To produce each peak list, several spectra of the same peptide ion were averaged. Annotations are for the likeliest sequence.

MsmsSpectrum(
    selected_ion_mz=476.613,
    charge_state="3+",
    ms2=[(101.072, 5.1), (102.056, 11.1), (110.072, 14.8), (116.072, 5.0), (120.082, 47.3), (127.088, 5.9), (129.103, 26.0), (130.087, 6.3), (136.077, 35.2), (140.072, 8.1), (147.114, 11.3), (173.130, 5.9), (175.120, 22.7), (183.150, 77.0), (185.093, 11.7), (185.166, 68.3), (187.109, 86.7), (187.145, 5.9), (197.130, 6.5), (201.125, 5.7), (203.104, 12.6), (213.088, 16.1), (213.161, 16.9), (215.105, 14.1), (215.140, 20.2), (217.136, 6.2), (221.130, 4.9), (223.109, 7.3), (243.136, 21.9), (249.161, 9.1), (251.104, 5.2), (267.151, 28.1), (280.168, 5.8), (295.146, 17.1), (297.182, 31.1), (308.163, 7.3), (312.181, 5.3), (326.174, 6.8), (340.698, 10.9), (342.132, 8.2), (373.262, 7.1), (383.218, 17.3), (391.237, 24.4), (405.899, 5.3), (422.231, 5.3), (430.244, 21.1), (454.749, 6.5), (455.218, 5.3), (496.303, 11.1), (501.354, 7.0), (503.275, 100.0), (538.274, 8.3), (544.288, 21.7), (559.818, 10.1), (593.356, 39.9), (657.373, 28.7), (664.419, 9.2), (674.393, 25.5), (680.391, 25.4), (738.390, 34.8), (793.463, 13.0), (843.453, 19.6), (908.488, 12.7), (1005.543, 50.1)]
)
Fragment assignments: [(503.275, "y8^2"), (185.166, "a2"), (1005.543, "y8"), (136.077, "immonium Y"), (391.237, "internal YKV"), (175.120, "y1"), (213.161, "b2"), (793.463, "y6"), (908.488, "y7"), (102.056, "immonium E"), (559.818, "y9^2"), (664.419, "y5"), (342.132, "internal PDE"), (373.262, "y3"), (501.354, "y4"), (326.174, "internal LPD"), (454.749, "y7^2"), (455.218, "internal LPDE"), (405.899, "y10^3")]
Leading candidate: VIPLPDEYKVVR (0.99)
Calculated mass: 1426.8184 Da; Bonds covered: 9 of 11; Taxon: Escherichia coli; Residues whose order the peaks leave open: V1-I2

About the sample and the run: Material from Escherichia coli was analysed. Fragmentation: HCD.